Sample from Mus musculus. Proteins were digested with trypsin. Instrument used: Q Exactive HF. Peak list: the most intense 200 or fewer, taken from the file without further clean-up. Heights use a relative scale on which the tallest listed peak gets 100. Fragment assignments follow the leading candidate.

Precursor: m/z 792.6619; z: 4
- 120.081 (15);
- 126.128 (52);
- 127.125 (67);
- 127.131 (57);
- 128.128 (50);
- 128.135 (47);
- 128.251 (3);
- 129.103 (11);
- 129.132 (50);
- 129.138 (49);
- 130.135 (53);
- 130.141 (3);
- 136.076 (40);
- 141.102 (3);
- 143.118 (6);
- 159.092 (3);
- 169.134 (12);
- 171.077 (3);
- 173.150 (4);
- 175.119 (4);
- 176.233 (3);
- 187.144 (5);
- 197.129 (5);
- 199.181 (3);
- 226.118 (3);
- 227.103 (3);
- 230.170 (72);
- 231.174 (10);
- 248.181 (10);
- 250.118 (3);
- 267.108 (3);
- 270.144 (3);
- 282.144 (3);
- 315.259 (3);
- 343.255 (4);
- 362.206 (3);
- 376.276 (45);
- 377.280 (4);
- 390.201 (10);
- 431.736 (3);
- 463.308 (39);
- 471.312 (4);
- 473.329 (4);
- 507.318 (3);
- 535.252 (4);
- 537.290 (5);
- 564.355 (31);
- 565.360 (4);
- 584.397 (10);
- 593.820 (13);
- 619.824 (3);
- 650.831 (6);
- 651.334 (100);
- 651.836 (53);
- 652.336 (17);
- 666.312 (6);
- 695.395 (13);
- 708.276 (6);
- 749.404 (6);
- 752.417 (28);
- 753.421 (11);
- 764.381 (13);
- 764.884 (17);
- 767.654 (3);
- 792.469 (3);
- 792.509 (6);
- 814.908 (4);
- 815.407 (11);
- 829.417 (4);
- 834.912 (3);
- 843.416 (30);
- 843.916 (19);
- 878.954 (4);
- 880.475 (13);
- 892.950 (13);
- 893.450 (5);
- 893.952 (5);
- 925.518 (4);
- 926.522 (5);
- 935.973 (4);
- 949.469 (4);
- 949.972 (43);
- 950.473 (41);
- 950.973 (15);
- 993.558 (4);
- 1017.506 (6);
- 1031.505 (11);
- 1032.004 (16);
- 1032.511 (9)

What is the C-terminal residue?
Lysine (K).

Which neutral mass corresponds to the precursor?
M = (m/z − 1.00728) × 4 = 3166.618 Da.

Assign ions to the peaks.
y(1)+ at 376.276, y(2)+ at 463.308, y(3)+ at 564.355, y(4)+ at 695.395, y(5)+ at 752.417, y(6)+ at 880.475, y(7)+ at 993.558, b(1)+ at 390.201, b(3)+ at 666.312, b(5)++ at 593.820, b(6)++ at 651.334, b(8)++ at 764.381, b(9)++ at 814.908, b(10)++ at 843.416, b(11)++ at 892.950, b(12)++ at 949.972, b(13)++ at 1031.505, y(6)-H2O++ at 431.736, a(1)+ at 362.206, int. PE at 227.103, imm F at 120.081, imm Y at 136.076, whole tag at 230.170, tag reporter at 126.128, tag reporter at 127.125, tag reporter at 127.131, tag reporter at 128.128, tag reporter at 128.135, tag reporter at 129.132, tag reporter at 129.138, tag reporter at 130.135, tag reporter at 130.141, whole tag iso1 at 231.174, y(1)+ iso1 at 377.280, y(3)+ iso1 at 565.360, b(6)++ iso1 at 651.836, b(6)++ iso2 at 652.336, y(5)+ iso1 at 753.421, b(8)++ iso1 at 764.884, b(10)++ iso1 at 843.916, b(11)++ iso1 at 893.450, b(11)++ iso2 at 893.952, b(12)++ iso1 at 950.473, b(12)++ iso2 at 950.973, b(13)++ iso1 at 1032.004, b(13)++ iso2 at 1032.511

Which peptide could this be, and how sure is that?
(+229.16)-C(+57.02)FEYK(+229.16)DPETGVNYLIQGMTSK(+229.16) (confidence 99%)